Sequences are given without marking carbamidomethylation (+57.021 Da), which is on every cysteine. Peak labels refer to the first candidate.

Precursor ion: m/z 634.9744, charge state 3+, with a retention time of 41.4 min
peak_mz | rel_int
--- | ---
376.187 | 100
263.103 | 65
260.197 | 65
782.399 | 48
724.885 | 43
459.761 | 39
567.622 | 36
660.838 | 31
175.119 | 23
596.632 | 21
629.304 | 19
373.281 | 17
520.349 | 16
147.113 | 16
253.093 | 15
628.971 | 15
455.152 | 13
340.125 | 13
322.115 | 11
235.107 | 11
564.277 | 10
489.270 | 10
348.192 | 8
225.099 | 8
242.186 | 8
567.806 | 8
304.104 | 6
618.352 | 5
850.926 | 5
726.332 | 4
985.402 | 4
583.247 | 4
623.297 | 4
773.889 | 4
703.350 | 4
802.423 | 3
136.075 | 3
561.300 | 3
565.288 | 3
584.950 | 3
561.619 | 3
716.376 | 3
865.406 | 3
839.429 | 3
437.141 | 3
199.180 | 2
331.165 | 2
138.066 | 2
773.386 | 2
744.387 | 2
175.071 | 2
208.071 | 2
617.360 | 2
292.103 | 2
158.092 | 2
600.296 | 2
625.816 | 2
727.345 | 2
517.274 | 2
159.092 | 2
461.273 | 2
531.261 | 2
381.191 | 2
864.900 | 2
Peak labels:
y1 175.119
y4 564.277
y7²⁺ 459.761
y8²⁺ 517.274
y10²⁺ 660.838
y11²⁺ 724.885
y12²⁺ 782.399
y13²⁺ 850.926
y13³⁺ 567.622
y14³⁺ 596.632
b3 340.125
b4 455.152
b5 583.247
b8 985.402
b14²⁺ 864.900
y1-NH3 158.092
y5-NH3 703.350
y6-NH3 802.423
y11-NH3²⁺ 716.376
y12-NH3²⁺ 773.889
b3-H2O 322.115
b4-H2O 437.141
a2 175.071
parent-H2O³⁺ 628.971
parent-NH3³⁺ 629.304
SH internal 225.099
HD internal 253.093
HDK internal 381.191
Imm-Y 136.075
Imm-W 159.092
b14²⁺ 13C 865.406
Match: DSHDKWTDVVRPYER (0.99)
Modifications: none; Mass error: -0.3 ppm; Intensity explained: 50%; Cleavages seen: 9 of 14; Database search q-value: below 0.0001; Protein's organism: Myxococcus xanthus; Stretches of unproven order: W6-T7, V9-R11, P12-E14

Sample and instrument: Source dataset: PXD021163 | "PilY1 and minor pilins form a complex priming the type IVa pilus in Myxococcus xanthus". Source species: Myxococcus xanthus DK 1622. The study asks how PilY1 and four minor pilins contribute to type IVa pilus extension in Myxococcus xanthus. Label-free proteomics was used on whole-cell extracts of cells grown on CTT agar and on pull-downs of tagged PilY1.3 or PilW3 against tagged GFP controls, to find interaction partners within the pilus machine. Recorded for this sample: strain: DK1622 derivative. Enzyme used for proteolysis: trypsin. Instrument of acquisition: Q Exactive.